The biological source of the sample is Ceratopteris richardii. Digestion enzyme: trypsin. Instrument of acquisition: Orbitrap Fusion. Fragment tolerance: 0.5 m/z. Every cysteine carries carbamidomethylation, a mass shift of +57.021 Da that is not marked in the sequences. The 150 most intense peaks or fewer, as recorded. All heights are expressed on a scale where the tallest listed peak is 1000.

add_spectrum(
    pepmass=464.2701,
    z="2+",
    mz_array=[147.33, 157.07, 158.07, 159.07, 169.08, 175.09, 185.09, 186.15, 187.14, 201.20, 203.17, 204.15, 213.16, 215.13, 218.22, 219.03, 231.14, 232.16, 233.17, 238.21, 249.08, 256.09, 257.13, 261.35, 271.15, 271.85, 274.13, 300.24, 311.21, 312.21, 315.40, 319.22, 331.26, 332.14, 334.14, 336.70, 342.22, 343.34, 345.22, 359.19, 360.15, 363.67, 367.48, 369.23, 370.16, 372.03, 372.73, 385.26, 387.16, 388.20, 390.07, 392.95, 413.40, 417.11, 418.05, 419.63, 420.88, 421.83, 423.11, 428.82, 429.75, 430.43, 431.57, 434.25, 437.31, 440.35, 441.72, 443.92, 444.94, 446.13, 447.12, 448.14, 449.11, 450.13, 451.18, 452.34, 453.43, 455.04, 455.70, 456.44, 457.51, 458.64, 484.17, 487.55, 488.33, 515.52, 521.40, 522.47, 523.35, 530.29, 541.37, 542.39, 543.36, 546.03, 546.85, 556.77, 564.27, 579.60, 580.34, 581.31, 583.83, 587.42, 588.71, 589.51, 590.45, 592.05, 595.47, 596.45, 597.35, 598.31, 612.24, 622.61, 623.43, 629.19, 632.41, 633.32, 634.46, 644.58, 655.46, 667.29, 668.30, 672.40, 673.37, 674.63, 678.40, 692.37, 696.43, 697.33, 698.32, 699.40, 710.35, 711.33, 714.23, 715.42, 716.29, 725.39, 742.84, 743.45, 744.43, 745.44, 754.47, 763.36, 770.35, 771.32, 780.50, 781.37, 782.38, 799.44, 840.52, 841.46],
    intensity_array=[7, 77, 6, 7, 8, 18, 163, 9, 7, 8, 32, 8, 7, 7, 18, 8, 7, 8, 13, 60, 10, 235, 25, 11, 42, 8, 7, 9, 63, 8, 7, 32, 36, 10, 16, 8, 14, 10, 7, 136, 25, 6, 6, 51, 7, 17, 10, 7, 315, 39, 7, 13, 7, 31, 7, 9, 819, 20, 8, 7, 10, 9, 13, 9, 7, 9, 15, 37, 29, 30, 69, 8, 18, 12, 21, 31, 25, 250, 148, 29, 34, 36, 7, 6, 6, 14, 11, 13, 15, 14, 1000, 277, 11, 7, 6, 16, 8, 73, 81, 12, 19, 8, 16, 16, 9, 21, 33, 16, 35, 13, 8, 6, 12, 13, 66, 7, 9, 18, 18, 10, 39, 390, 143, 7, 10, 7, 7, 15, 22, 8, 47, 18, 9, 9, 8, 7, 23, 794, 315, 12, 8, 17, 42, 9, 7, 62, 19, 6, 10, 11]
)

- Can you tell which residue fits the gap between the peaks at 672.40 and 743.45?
  The spacing of 71.05 matches alanine (A), whose residue mass is 71.04.

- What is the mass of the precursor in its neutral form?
  The neutral mass is 926.526 Da, from (m/z − 1.00728) × 2.

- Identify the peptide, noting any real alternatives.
  SPAMPILAK
Probability correct: 0.99

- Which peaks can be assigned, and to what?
  541.37 y5; 420.88 y8(2+); 743.45 y7; 672.40 y6; 744.43 y7 iso1; 387.16 b4; 542.39 y5 iso1; 455.04 precursor-H2O(2+); 256.09 b3; 185.09 b2; 673.37 y6 iso1; 359.19 a4; 157.07 a2; 781.37 b8; 238.21 b3-H2O; 369.23 b4-H2O; 710.35 b7; 271.15 y5(2+); 388.20 b4 iso1; 331.26 y3; 597.35 b6; 782.38 b8 iso1; 711.33 b7 iso1; 598.31 b6 iso1; 370.16 b4-H2O iso1

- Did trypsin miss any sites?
  None were missed.

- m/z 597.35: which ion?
  The signal at m/z 597.35 corresponds to b6, namely the first 6 residues (SPAMPI), charge 1+.